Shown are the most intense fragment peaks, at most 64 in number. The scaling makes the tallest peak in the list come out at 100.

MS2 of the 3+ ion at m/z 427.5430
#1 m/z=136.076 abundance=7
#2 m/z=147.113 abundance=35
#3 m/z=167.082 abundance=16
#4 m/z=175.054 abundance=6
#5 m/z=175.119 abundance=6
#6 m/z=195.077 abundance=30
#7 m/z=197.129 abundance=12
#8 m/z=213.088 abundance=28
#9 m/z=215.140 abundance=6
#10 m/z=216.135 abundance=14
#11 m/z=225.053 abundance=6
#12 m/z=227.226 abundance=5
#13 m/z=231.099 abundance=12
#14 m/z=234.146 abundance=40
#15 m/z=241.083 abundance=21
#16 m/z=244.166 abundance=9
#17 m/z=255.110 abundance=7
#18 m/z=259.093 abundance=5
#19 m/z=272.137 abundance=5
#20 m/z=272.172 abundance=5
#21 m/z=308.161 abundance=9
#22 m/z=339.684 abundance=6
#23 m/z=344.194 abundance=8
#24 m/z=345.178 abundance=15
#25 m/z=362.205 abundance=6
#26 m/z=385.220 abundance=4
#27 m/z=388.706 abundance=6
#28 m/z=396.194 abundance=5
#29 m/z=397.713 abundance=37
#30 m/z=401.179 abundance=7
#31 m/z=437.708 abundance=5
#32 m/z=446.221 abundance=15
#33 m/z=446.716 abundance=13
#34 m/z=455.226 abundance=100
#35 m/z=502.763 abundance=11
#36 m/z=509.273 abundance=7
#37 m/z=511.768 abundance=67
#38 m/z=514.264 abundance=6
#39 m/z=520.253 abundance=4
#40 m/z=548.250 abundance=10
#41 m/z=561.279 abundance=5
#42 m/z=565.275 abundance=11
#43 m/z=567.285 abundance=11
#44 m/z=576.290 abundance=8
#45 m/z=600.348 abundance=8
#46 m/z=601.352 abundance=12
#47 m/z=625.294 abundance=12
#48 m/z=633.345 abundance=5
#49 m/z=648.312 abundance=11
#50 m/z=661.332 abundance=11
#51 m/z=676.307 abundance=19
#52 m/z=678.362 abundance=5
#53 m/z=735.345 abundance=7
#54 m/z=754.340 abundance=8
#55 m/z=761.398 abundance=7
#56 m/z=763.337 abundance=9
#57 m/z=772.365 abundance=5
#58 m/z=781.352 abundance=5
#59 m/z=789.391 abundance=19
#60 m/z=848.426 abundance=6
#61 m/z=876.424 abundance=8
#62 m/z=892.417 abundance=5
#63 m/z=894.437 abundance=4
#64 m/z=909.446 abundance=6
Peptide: EEIDREFQSK (0.99)
Theoretical neutral mass: 1279.6044 Da | Mass error: +2.1 ppm | Backbone bonds with an ion: 8 of 9 | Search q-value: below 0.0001 | Protein: LSM14A mRNA processing body assembly factor b isoform X1 (lsm14ab, A0A0R4IVM1) | Measured neutral mass: 1279.607 Da
Identified fragments: 147.113 y1 | 216.135 y2-H2O | 231.099 a2 | 234.146 y2 | 241.083 b2-H2O | 259.093 b2 | 272.137 internal-DR | 344.194 y3-H2O | 345.178 y3-NH3 | 362.205 y3 | 385.220 internal-IDR | 388.706 y6-H2O++ | 397.713 y6++ | 401.179 internal-DRE | 446.221 y7-H2O++ | 446.716 y7-NH3++ | 455.226 y7++ | 502.763 y8-H2O++ | 509.273 y4 | 511.768 y8++ | 514.264 internal-EIDR | 548.250 internal-DREF | 561.279 internal-REFQ | 567.285 y9-H2O++ | 576.290 y9++ | 625.294 b5-H2O | 754.340 b6-H2O | 892.417 y7-NH3 | 909.446 y7

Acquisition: Species sampled: Danio rerio. The digest was prepared with trypsin. Method used for fragmentation: HCD.